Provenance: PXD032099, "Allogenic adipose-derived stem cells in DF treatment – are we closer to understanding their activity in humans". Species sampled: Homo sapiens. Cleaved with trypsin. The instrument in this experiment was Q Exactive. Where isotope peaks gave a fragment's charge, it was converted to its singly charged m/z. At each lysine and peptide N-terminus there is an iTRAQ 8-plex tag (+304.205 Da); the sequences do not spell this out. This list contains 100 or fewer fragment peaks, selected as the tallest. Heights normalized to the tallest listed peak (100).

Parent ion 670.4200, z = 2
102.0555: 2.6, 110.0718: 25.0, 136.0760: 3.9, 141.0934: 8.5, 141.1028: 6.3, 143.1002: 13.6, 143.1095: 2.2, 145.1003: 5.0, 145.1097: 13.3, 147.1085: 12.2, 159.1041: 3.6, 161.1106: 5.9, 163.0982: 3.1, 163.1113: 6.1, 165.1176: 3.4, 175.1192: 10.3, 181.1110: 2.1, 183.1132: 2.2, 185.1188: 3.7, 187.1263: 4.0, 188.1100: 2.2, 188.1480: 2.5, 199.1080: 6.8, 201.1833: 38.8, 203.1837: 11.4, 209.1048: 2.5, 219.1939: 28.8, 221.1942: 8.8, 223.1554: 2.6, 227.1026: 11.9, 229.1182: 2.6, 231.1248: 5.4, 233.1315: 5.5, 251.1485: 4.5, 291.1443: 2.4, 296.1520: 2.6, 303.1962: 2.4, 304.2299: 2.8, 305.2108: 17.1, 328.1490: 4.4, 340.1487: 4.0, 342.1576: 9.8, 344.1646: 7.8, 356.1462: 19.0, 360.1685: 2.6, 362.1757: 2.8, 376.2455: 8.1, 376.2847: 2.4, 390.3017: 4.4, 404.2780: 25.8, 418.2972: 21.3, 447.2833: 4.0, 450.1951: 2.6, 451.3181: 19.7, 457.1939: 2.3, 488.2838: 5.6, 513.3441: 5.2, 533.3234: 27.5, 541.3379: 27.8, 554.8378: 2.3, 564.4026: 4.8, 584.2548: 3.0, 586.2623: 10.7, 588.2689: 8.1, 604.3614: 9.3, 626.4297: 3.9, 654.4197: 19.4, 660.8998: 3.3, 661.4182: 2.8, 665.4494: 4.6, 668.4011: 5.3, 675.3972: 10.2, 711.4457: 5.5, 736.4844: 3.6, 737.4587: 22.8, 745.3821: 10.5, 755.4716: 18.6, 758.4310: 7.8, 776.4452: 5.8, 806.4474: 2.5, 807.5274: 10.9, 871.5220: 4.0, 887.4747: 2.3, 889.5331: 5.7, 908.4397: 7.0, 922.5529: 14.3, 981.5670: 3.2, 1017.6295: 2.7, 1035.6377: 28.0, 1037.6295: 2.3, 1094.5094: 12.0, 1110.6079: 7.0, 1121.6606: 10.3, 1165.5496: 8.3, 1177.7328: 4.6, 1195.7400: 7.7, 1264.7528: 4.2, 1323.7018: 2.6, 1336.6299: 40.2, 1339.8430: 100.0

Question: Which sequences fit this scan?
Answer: IDAATLK
Chance of being right: 0.99
Could also be: -

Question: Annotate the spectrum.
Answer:
ion	m/z
cleaved tag	305.2108
a1	390.3017
b1	418.2972
y1	451.3181
b2	533.3234
y2	564.4026
b3	604.3614
parent-H2O^2	661.4182
y3	665.4494
b4	675.3972
y4	736.4844
b5-H2O	758.4310
b5	776.4452
y5	807.5274
b6-H2O	871.5220
b6	889.5331
y6	922.5529
parent	1339.8430